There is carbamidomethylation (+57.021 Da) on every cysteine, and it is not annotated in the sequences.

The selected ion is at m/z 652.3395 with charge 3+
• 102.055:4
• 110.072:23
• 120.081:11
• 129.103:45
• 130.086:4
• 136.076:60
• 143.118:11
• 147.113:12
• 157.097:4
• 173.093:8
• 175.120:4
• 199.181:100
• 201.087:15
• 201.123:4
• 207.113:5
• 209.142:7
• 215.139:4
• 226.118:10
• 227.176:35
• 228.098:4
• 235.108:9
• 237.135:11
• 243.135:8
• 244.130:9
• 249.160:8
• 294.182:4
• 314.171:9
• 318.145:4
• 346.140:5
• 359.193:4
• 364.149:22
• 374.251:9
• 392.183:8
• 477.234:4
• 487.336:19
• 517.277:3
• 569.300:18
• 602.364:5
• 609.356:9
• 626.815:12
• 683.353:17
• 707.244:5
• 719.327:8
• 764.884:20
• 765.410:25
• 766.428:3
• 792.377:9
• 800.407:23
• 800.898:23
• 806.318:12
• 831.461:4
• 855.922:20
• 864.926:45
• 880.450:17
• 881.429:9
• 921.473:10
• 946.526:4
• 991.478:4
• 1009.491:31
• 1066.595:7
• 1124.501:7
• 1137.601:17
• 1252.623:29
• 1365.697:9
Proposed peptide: IIEAYIDKEDYDLARK
How sure: 99%
Molecular formula: C88H139N21O29
Monoisotopic mass: 1954.0048 Da
Explained intensity: 75%
Cleavages seen: 13 of 15
Order not shown by the fragments: D10-Y11, A14-R15
Ions assigned:
a2	199.18
immonium Y	136.08
y1-H2O	129.10
y14++	864.93
b2	227.18
y8	1009.49
y10	1252.62
y13++	800.41
int. EAY	364.15
y14-H2O++	855.92
y12++	764.88
y4	487.34
y9++	569.30
y9	1137.60
y11++	683.35
y7	880.45
int. EA	201.09
y1	147.11
y10++	626.82
y15++	921.47
y3	374.25
y11	1365.70
int. AY	235.11
int. IEA	314.17
int. DK	244.13
int. IE	243.14
int. YID	392.18
int. EA-CO	173.09
int. AY-CO	207.11
int. EAY-H2O	346.14
y5	602.36
b8	946.53
y8-H2O	991.48
int. IE-CO	215.14
int. IEAY	477.23
immonium E	102.06
y1-NH3	130.09

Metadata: Biological source: Clostridioides difficile 630. Conditions of this sample: strain: 630; material: spores; extract: total spore proteins, urea 8 M. Proteins were proteolysed with trypsin. Fragmentation by HCD; spectra measured on Q Exactive HF.